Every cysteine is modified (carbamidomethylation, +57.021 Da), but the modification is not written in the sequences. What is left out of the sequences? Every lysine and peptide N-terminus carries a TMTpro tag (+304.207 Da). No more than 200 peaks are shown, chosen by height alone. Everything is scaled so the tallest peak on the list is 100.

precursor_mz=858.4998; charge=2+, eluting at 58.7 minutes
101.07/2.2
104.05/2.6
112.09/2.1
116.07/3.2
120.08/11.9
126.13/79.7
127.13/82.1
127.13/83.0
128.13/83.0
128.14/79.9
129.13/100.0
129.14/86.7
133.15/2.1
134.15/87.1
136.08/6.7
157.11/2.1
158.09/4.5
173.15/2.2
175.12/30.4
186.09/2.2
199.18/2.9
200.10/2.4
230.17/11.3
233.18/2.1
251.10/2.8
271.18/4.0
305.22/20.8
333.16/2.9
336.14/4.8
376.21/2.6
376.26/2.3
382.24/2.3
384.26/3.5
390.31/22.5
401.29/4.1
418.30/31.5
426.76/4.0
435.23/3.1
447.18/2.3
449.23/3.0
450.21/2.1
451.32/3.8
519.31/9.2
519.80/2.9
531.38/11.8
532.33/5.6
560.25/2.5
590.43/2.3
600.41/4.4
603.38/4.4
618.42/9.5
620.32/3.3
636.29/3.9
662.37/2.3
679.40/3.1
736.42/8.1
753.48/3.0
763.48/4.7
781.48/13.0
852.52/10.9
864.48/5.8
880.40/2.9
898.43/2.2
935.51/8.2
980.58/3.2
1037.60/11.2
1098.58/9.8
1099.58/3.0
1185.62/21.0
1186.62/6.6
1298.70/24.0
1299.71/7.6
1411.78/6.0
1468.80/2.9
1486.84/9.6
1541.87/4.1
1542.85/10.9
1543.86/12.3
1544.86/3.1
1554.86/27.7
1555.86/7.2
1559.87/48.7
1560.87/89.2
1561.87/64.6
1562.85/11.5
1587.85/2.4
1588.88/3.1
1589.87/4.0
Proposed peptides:
#1 IISYAQGFMLLR | high
Mods: only the fixed ones; Molecular formula: C74[13C]7H131N17[15N]2O19S; Mass error: +5.0 ppm; Share of listed intensity explained: 73%; Protein: 6-phosphogluconate dehydrogenase, decarboxylating (Pgd, Q9DCD0); Protein positions: 332-343; Taxon: Mus musculus
Fragment assignments: immonium Q 101.07 | immonium M 104.05 | immonium R-17 112.09 | immonium F 120.08 | reporter 126.13 | reporter 127.13 | reporter 127.13 | reporter 128.13 | reporter 128.14 | reporter 129.13 | reporter 129.14 | reporter 133.15 | reporter 134.15 | immonium Y 136.08 | y(1)-18 157.11 | y(1)-17 158.09 | y(1) 175.12 | int. QG 186.09 | int. AQ 200.10 | int. SY 251.10 | y(2)-17 271.18 | intact tag 305.22 | int. QGF 333.16 | int. GFM 336.14 | y(3)-17 384.26 | a(1) 390.31 | y(3) 401.29 | b(1) 418.30 | int. ISYA 435.23 | b(2) 531.38 | y(4) 532.33 | a(3) 590.43 | b(3)-18 600.41 | b(3) 618.42 | y(5)-17 662.37 | y(5) 679.40 | y(6) 736.42 | b(4)-18 763.48 | b(4) 781.48 | b(5) 852.52 | y(7) 864.48 | y(8) 935.51 | b(6) 980.58 | b(7) 1037.60 | y(9) 1098.58 | y(9) isotope 1099.58 | y(10) 1185.62 | y(10) isotope 1186.62 | y(11) 1298.70 | y(11) isotope 1299.71 | b(10)-17 1411.78 | b(11) 1541.87

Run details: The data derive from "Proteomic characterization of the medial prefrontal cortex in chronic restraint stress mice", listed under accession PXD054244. The sample derives from Mus musculus. Proteins were subjected to digestion with trypsin. Run on Orbitrap Fusion Lumos.